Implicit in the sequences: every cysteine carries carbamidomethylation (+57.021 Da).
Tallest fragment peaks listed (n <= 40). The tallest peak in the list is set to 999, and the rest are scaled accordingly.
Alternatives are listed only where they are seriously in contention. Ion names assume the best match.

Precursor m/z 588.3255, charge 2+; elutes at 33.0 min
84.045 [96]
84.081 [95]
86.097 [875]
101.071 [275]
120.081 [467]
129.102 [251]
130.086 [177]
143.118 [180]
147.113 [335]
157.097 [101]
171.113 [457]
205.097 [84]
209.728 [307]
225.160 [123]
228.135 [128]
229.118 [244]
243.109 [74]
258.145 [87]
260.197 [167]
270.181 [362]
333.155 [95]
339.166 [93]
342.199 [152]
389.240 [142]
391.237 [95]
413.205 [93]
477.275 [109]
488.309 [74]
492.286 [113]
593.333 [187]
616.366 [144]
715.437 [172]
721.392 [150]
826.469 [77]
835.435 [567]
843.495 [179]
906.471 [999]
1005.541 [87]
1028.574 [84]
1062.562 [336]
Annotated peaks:
| m/z | ion |
|---|---|
| 906.471 | y8 |
| 86.097 | L/I immonium |
| 835.435 | y7 |
| 171.113 | b2 |
| 270.181 | b3 |
| 1062.562 | y10 |
| 147.113 | y1 |
| 101.071 | Q immonium |
| 129.102 | y1-H2O |
| 593.333 | y5 |
| 143.118 | a2 |
| 130.086 | y1-NH3 |
| 260.197 | y2 |
| 721.392 | y6 |
| 228.135 | int. GVA |
| 492.286 | y4 |
| 157.097 | int. GV |
| 84.045 | Q-NH3 immonium |
| 84.081 | K-NH3 immonium |
| 391.237 | y3 |
| 1005.541 | y9 |
| 243.109 | int. NQ |
Assignment: LGVANQTTMLK
Match probability: 0.99
Chemical formula: C50H90N14O16S | Theoretical neutral mass: 1174.6380 Da | Mass error: -1.3 ppm | Explained intensity: 69% | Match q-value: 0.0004 | From protein: 4-hydroxy-3-methylbut-2-enyl diphosphate reductase (ispH, Q55643) | Species: Synechocystis sp. | Precursor neutral mass: 1174.636 Da | Stretches of unproven order: none

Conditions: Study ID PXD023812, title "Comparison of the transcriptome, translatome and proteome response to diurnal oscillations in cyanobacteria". The sample was prepared from Synechocystis sp. PCC 6803 substr. GT-I. Recorded for this sample: strain: PCC 6803 substrain GT-I; material: cells; medium: BG-11; setting: turbidostat photobioreactor, artificial day-night light regime, 7% CO2. Digestion was done with trypsin. Spectra were acquired by HCD fragmentation; the instrument was Q Exactive HF.